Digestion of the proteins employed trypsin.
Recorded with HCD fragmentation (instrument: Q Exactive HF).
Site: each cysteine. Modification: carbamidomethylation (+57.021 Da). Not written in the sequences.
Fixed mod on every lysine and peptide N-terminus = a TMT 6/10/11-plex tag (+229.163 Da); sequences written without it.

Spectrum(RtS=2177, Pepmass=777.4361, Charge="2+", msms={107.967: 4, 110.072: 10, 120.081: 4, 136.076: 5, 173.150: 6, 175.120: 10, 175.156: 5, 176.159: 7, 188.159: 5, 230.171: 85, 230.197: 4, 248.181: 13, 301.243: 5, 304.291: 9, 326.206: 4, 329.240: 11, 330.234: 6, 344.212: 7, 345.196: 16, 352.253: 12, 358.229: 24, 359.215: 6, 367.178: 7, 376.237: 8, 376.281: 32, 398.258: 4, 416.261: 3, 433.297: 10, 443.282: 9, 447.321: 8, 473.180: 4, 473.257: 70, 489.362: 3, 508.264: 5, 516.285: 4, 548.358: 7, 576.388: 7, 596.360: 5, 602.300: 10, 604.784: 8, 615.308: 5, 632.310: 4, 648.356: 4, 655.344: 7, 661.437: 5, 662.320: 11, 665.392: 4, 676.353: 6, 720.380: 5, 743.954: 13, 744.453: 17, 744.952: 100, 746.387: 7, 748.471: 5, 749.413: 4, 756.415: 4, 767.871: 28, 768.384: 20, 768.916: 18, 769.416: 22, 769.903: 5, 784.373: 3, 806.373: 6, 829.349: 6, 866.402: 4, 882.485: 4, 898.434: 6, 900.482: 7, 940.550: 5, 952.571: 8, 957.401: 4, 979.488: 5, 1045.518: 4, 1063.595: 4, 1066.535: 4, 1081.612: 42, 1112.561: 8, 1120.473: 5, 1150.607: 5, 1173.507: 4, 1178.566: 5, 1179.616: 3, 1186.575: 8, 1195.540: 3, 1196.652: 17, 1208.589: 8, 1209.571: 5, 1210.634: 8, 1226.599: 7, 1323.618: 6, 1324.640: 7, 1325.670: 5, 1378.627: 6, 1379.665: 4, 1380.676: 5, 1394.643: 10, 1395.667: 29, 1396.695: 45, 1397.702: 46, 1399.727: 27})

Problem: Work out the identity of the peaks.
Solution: intact tag (230.171) | b2 (473.257) | y8 (1081.612) | y1 (376.281) | b1 (358.229) | parent-NH3++ isotope (769.416) | parent-NH3++ (768.916) | y9 (1196.652) | b3 (602.300) | y7 (952.571) | y2 (447.321) | y3 (548.358) | a1 (330.234) | b5 (806.373) | y5 (748.471) | y4 (661.437) | b9 (1178.566) | imm F (120.081) | y8-H2O (1063.595) | y9-NH3 (1179.616)

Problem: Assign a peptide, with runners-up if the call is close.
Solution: QN[Deamidated]EGFSLTAK
How sure: 99%

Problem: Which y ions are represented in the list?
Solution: y1, y2, y3, y4, y5, y7, y8 and y9.

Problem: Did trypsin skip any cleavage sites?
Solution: None present.